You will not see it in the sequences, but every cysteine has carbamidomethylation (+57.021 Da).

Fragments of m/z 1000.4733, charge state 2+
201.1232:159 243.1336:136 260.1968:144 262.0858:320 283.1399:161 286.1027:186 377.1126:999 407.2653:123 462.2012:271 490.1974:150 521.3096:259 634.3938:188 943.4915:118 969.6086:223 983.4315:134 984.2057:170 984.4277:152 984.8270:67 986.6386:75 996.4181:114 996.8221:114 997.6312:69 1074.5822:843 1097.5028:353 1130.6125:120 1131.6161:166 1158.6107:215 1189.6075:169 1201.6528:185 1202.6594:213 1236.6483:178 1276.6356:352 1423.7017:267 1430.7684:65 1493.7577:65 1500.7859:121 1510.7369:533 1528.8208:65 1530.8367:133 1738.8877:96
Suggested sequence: TCDISFSDPDDLLNFKL, firm, 99%
Theoretical neutral mass: 1998.9245 Da
Precursor error: +3.8 ppm
Protein match: NEDD8-conjugating enzyme Ubc12 (UBE2M, P61081)
Protein positions: 46-62
Species: Homo sapiens
Order taken from the database: T1-C2, P9-L12, K16-L17
What each peak is:
- internal IS, 201.12
- y2, 260.20
- b2, 262.09
- b3, 377.11
- y3, 407.27
- a4, 462.20
- b4, 490.20
- y4, 521.31
- y5, 634.39
- y9, 1074.58
- y10, 1189.61
- y11, 1276.64
- y12, 1423.70
- y13, 1510.74

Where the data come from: This one is from Homo sapiens. The sample: material: cell lysate tryptic digest; method: 1D RP UHPLC-MS/MS, 600 min gradient. Fragmentation mode: HCD.